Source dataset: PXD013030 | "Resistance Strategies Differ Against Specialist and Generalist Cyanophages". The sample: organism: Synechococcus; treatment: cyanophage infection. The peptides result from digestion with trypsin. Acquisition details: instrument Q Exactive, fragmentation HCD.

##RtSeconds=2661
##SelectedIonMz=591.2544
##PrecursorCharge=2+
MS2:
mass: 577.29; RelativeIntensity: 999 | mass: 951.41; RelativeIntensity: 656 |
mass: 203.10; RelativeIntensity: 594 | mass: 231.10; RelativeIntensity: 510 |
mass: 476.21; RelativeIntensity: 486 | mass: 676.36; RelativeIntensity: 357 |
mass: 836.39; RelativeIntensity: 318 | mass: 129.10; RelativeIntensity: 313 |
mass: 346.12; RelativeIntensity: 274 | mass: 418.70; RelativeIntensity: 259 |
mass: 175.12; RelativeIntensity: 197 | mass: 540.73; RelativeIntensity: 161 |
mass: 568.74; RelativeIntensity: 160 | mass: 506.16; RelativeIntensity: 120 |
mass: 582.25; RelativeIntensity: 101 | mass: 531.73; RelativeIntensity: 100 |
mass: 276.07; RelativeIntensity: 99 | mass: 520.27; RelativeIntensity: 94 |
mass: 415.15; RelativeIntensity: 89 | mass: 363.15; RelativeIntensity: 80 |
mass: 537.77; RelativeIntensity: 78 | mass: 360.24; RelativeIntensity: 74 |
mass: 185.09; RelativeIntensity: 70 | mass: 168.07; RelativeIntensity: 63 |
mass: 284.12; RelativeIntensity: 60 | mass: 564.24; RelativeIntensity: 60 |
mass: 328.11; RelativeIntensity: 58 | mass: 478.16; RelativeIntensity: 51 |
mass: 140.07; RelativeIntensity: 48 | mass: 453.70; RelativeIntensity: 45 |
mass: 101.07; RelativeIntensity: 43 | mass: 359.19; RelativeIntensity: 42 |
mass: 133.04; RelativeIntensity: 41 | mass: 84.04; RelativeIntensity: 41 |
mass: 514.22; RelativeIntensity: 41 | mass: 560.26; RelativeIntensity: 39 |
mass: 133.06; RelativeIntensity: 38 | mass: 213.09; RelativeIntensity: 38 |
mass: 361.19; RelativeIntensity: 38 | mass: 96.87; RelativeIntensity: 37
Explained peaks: {"y1": 175.12, "y2": 360.24, "y3": 520.27, "y4": 577.29, "y5": 676.36, "y6": 836.39, "y6^2+": 418.70, "y7": 951.41, "y7^2+": 476.21, "y8^2+": 540.73, "b2": 231.10, "b3": 346.12, "b4": 506.16, "y4-17": 560.26, "y8-18^2+": 531.73, "b2-18": 213.09, "b3-18": 328.11, "a2": 203.10, "a4": 478.16, "p-18^2+": 582.25, "internal DC(+57.02)": 276.07, "immonium E-18": 84.04, "immonium C(cam)": 133.04}
Best candidate: TEDC(+57.02)VGC(+57.02)K(+57.02)R
Confidence: 90%
Other possibilities: none found
PTMs: carbamidomethylation on C4, carbamidomethylation on C7 and carbamidomethylation on K8; Theoretical neutral mass: 1180.4965 Da; Mass error: -1.9 ppm; Matched intensity: 81%; Backbone bonds with an ion: 8 of 8; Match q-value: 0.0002